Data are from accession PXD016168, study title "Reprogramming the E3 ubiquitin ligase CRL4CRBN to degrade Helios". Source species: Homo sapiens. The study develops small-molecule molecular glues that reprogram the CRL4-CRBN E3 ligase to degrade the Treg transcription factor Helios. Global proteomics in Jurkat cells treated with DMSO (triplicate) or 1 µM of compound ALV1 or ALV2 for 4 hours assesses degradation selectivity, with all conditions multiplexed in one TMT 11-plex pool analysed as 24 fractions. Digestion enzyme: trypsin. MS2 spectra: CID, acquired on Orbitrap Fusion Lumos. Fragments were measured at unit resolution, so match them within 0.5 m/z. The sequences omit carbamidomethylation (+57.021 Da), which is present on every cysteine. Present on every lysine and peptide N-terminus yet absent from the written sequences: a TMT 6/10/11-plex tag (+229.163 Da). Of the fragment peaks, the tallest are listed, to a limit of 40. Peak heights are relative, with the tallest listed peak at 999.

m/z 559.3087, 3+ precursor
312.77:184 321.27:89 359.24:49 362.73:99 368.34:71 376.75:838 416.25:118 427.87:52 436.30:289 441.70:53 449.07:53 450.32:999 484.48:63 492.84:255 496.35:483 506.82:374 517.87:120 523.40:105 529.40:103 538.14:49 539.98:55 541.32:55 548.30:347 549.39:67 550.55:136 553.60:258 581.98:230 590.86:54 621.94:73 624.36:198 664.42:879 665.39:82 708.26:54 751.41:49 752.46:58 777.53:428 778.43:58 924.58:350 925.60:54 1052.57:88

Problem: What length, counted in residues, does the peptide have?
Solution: Number of residues: 11.

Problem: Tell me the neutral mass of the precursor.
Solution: A neutral mass of 1674.904 Da follows from (m/z − 1.00728) × 3.

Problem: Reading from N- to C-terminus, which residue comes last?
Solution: R, arginine.

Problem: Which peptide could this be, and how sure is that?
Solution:
- EHQQFITFLQR	99%

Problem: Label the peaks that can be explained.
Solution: 312.77 = b3(2+), 359.24 = b1, 376.75 = b4(2+), 416.25 = y3, 450.32 = b5(2+), 496.35 = b2, 506.82 = b6(2+), 517.87 = y8-H2O(2+), 548.30 = b7-H2O(2+), 553.60 = precursor-H2O(3+), 581.98 = y9-H2O(2+), 590.86 = y9(2+), 621.94 = b8-H2O(2+), 624.36 = b3, 664.42 = y5, 665.39 = y5 13C, 751.41 = b10(2+), 752.46 = b4, 777.53 = y6, 778.43 = y6 13C, 924.58 = y7, 925.60 = y7 13C, 1052.57 = y8

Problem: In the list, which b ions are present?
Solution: b1, b2, b3, b4, b5, b6 and b10.

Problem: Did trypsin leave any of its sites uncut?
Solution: No, none.

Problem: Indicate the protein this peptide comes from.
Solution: Glycerol-3-phosphate acyltransferase 1, mitochondrial (GPAM, Q9HCL2), residues 713 to 723.